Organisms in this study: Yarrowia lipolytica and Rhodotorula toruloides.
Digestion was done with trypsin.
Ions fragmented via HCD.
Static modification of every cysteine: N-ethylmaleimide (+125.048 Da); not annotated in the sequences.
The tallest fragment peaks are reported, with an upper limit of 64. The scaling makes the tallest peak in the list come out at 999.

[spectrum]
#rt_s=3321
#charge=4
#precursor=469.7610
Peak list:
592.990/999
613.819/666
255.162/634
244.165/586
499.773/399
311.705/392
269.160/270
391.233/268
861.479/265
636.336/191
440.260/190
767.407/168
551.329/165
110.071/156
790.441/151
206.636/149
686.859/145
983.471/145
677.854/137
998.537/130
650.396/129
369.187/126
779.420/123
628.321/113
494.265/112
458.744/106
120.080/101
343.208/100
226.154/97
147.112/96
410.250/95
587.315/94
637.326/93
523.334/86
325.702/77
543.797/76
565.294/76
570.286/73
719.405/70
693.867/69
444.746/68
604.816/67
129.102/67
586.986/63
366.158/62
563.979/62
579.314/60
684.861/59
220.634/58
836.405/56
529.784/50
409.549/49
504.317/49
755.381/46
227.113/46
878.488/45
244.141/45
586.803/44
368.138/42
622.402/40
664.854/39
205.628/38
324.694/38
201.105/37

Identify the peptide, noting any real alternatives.
1. VSRPPLPMHAANTLFPK, probability 99%

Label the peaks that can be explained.
592.990 [y16^3+], 613.819 [y11^2+], 244.165 [y2], 499.773 [y9^2+], 269.160 [b5^2+], 391.233 [y3], 861.479 [y8], 636.336 [b12^2+], 440.260 [b4], 767.407 [y14^2+], 110.071 [Imm-H], 790.441 [y7], 686.859 [b13^2+], 677.854 [b13-18^2+], 998.537 [y9], 650.396 [b6], 120.080 [Imm-F], 343.208 [b3], 226.154 [y2-18], 147.112 [y1], 325.702 [b6^2+], 543.797 [b10^2+], 565.294 [y10^2+], 719.405 [y6], 604.816 [y11-18^2+], 129.102 [y1-18], 366.158 [int(PMH)], 563.979 [y15^3+], 579.314 [b11^2+], 220.634 [b4^2+], 409.549 [y11^3+], 504.317 [y4], 878.488 [b8], 244.141 [int(SR)], 622.402 [a6]

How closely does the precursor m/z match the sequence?
The expected m/z is 469.7620, making the error -2.1 ppm.

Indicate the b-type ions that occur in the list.
b3, b4, b5, b6, b8, b10, b11, b12 and b13.

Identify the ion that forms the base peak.
The peak at m/z 592.990 is the ion y16^3+, which here means the last 16 residues (SRPPLPMHAANTLFPK), charge 3+.

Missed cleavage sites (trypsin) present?
Zero.